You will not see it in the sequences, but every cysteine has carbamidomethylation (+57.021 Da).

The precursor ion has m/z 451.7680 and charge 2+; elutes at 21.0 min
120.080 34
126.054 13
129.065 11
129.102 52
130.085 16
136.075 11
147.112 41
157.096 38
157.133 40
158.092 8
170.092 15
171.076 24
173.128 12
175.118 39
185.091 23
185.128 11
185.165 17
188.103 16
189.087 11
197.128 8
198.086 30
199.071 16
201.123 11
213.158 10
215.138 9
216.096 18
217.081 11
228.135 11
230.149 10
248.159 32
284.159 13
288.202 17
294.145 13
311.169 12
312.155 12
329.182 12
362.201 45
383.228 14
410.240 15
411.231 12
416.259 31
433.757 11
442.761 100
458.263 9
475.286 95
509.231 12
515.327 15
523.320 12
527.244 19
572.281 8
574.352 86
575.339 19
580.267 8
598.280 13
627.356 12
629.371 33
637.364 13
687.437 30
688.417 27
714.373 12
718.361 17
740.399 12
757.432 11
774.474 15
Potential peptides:
* QSIVLNTK, 99%
Formula: C39H71N11O13
Calculated mass: 901.5233 Da
Mass error: -2.0 ppm
Intensity explained: 54%
Organism: Caenorhabditis elegans
Residues the ladder does not order: none
Matched peaks: 442.761 is precursor-H2O++ | 475.286 is y4 | 574.352 is y5 | 129.102 is y1-H2O | 362.201 is y3 | 147.112 is y1 | 248.159 is y2 | 687.437 is y6 | 198.086 is b2-H2O | 216.096 is b2 | 185.165 is int. IV-CO | 188.103 is a2 | 130.085 is y1-NH3 | 199.071 is b2-NH3 | 410.240 is b4-H2O | 774.474 is y7 | 637.364 is b6-H2O | 523.320 is b5-H2O | 173.128 is int. SI-CO | 312.155 is b3-NH3 | 311.169 is b3-H2O | 329.182 is b3 | 201.123 is int. SI | 228.135 is int. LN | 230.149 is y2-H2O | 213.158 is int. IV | 458.263 is y4-NH3

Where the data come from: Source organism: Caenorhabditis elegans. Sample conditions: material: embryos; treatment: heat stress (26 °C); extract: GFP-Trap immunoprecipitation. Peptides were generated by digestion with trypsin. The spectra come from Orbitrap Exploris 480, and fragmentation was by HCD.